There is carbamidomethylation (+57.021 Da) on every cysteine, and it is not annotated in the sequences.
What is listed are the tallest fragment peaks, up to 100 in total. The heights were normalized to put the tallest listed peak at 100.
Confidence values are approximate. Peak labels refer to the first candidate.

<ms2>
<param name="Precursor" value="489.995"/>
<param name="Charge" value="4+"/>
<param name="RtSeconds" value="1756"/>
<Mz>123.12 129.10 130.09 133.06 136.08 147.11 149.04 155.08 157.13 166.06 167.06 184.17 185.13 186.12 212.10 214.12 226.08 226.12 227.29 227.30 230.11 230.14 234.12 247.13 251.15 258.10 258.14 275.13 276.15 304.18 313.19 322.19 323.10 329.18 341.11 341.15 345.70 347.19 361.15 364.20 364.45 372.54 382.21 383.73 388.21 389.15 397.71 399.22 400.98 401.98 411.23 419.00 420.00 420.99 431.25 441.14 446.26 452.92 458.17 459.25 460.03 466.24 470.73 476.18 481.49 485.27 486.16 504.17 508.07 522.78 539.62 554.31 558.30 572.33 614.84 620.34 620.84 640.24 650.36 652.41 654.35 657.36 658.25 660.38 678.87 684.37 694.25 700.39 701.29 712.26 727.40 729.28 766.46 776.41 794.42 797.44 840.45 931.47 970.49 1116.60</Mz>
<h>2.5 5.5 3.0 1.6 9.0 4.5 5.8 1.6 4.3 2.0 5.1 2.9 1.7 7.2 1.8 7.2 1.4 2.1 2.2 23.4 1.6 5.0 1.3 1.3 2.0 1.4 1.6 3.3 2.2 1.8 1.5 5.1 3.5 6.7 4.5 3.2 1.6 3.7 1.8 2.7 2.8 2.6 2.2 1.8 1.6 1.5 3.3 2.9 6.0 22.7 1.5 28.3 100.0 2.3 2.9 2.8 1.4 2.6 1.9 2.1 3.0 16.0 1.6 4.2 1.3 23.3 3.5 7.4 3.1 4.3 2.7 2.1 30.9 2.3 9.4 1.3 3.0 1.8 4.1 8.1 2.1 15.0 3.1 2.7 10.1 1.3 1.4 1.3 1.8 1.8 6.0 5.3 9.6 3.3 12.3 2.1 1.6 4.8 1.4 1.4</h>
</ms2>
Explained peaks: y1-H2O at 129.10; y1-NH3 at 130.09; immonium Y at 136.08; y1 at 147.11; b2-H2O at 226.08; internal-PGA at 226.12; y2-H2O at 258.14; y2 at 276.15; internal-GAIA at 313.19; internal-AIH at 322.19; b3-H2O at 323.10; y6(2+) at 329.18; b3 at 341.11; y3 at 347.19; y10(3+) at 372.54; internal-PNVA at 382.21; internal-IHH at 388.21; internal-QN[Ammonia-loss]Y at 389.15; y7(2+) at 397.71; y4 at 446.26; y13(3+) at 452.92; internal-AIHH at 459.25; y8(2+) at 466.24; a4 at 476.18; y14(3+) at 485.27; b4-H2O at 486.16; b4 at 504.17; y9(2+) at 522.78; y15(3+) at 539.62; y10(2+) at 558.30; y11(2+) at 614.84; b6-H2O at 640.24; y12(2+) at 650.36; y6 at 657.36; b6 at 658.25; y13(2+) at 678.87; a7 at 701.29; b7-NH3 at 712.26; y14(2+) at 727.40; b7 at 729.28; y7-H2O at 776.41; y7 at 794.42; y8 at 931.47
Match: DQN[Ammonia-loss]YPGAIAIHHPNVAEK
Chance of being right: 60%
Not ruled out: DQ[Ammonia-loss]NYPGAIAIHHPNVAEK (prob. 15%)
Same sequence; the site is what is uncertain.
Neutral mass: 1955.951 Da

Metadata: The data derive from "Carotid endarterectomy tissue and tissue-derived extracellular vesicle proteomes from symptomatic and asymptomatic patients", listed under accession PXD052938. The analysed material came from Homo sapiens. Digested with trypsin. Mass spectrometer Orbitrap Exploris 480, fragmentation HCD.